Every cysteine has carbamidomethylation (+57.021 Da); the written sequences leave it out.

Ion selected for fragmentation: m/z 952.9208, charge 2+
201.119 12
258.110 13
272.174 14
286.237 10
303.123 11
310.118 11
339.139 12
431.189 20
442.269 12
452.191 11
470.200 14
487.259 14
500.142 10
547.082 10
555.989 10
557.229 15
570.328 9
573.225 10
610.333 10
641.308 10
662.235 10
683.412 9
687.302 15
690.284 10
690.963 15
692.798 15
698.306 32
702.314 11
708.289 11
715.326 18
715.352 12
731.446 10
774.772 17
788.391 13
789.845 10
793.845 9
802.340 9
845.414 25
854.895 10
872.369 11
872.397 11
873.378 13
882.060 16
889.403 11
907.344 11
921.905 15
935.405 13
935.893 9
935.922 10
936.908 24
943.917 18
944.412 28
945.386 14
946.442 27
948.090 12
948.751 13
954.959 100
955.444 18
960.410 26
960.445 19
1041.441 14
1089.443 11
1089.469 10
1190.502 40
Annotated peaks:
272.174	y2
687.302	y6
873.378	y7
960.410	y8
1089.469	y9
1190.502	y10
431.189	b5
715.326	b8
872.369	y16-NH3^2+
470.200	b6-H2O
698.306	b8-NH3
943.917	precursor-H2O^2+
944.412	precursor-NH3^2+
Best match: GSASQGNLTESWADDNPR
Assignment confidence: good, 90%
Close rivals: none in contention
Bonds covered: 7 of 17
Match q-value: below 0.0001
Protein: Sialic acid-binding Ig-like lectin 7 (SIGLEC7, Q9Y286)
Organism: Homo sapiens
Neutral mass: 1903.827 Da
Order not fixed by the main ion series: G1-Q5, G6-L8, A13-N16, P17-R18

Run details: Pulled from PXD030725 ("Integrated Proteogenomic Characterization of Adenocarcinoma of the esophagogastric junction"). The analysed material came from Homo sapiens. Sample conditions: material: esophagogastric junction tissue. For digestion, trypsin was used. MS instrument: autoflex.